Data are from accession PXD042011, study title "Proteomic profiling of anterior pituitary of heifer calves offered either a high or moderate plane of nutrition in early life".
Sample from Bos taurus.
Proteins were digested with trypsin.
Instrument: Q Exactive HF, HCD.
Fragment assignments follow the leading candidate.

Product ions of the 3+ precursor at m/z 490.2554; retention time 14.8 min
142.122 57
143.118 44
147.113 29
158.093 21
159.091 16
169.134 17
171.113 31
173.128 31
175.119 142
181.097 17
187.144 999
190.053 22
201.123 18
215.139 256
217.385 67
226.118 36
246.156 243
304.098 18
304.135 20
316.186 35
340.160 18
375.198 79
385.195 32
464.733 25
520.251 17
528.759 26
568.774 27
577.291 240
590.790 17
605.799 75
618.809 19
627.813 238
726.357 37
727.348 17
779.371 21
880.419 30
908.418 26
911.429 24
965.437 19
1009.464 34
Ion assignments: 175.119 -> y(1) +R; 246.156 -> y(2) +A; 375.198 -> y(3) +E; 464.733 -> y(8)++; 528.759 -> y(9)++ +Q; 577.291 -> y(10)++ +P; 385.195 -> y(10)+++; 627.813 -> y(11)++ +T; 215.139 -> b(2) +TI; 316.186 -> b(3) +T; 158.093 -> y(1)-NH3; 726.357 -> y(6)-NH3; 911.429 -> y(8)-NH3; 520.251 -> y(9)-NH3++; 568.774 -> y(10)-NH3++; 618.809 -> y(11)-H2O++; 187.144 -> a(2); 226.118 -> internal-PQ; 340.160 -> internal-PQN
ID: TITPQNAPRDEAR
Estimated confidence: firm
Molecular formula: C60H101N21O22 | Precursor error: +0.9 ppm | Cleavages seen: 7 of 12 | Neutral mass: 1467.744 Da | Residues whose order the peaks leave open: T1-I2, N6-D10